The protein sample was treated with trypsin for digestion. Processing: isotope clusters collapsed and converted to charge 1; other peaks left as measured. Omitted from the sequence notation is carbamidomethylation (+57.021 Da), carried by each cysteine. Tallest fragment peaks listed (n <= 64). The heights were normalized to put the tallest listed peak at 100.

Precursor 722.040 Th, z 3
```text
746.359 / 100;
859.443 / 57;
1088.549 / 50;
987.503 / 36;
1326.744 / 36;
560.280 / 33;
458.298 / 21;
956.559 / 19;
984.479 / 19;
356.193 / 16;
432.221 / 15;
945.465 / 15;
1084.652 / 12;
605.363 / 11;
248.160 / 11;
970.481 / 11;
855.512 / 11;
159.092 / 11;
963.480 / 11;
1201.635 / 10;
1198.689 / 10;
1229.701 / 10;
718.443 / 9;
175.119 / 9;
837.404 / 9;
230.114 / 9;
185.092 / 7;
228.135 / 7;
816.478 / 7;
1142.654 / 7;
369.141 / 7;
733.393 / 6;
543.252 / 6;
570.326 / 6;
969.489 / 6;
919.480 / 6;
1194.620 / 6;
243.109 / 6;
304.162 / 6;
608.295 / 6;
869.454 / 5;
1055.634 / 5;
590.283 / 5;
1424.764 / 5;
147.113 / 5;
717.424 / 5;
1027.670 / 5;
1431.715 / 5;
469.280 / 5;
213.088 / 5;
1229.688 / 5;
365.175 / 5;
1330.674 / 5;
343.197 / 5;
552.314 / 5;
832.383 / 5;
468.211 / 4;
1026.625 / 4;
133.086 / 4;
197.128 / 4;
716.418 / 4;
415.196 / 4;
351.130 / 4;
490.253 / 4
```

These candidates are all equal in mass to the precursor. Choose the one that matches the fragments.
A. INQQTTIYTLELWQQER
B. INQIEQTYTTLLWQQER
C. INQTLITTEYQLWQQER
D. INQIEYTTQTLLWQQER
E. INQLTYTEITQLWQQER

It's E: INQLTYTEITQLWQQER. Number of matched b and y ions: 8 for A, 9 for B, 10 for C, 11 for D and 17 for E.

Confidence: 0.99
Fragment ions:
159.09 imm(W)
175.12 y1
228.14 b2
230.11 internal TQ
243.11 internal NQ
304.16 y2
343.20 internal QLT
356.19 b3
415.20 y3-17
432.22 y3
469.28 b4
543.25 y4-17
552.31 b5-18
560.28 y4
570.33 b5
733.39 b6
746.36 y5
859.44 y6
945.47 b8-18
963.48 b8
969.49 y7-18
970.48 y7-17
987.50 y7
1088.55 y8
1201.64 y9
1330.67 y10
1431.72 y11